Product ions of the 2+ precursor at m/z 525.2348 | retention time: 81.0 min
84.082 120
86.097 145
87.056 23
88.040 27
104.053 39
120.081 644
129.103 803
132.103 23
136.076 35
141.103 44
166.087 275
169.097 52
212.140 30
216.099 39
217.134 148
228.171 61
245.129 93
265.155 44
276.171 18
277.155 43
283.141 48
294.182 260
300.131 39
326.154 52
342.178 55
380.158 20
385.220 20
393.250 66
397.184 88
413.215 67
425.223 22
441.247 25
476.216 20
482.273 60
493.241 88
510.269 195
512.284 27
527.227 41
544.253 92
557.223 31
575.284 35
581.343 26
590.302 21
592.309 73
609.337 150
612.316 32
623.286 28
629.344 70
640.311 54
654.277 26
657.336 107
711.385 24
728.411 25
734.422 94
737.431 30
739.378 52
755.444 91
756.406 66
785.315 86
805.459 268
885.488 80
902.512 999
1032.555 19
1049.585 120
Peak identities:
  87.056 a_1+
  88.040 immonium D
  104.053 immonium M
  120.081 immonium F
  166.087 y_1+
  216.099 b_2+
  265.155 y_2+
  557.223 b_5+
  590.302 y_5+
  654.277 b_6+
  785.315 b_7+
Best match: NTDEPPMVF
Match confidence: 99%
Modified residues: none | Molecular formula: C46H68N10O16S | Calculated mass: 1048.4535 Da | Intensity explained: 19% | Protein: Ubiquitin carboxyl-terminal hydrolase 14 (USP14, P54578) | Organism: Homo sapiens | Measured neutral mass: 1048.455 Da | Residues the ladder does not order: N1-T2, D3-E4
Probable second peptide in the scan: FPANNIVKF/2 at m/z 525.29, with b_2+ 245.129, y_2+ 294.182, y_3+ 393.250, b_5+ 544.253, b_6+ 657.336, y_6+ 734.422, b_7+ 756.406, y_7+ 805.459, y_8+ 902.512

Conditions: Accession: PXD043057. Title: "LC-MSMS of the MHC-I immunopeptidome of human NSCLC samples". The sample was sourced from Homo sapiens. Sample conditions: material: lung tumor tissue; clinical group: non-small cell lung carcinoma; extract: MHC class I immunoprecipitation (W6/32), eluted peptides. No protease was used to prepare these peptides. Acquired on orbitrap.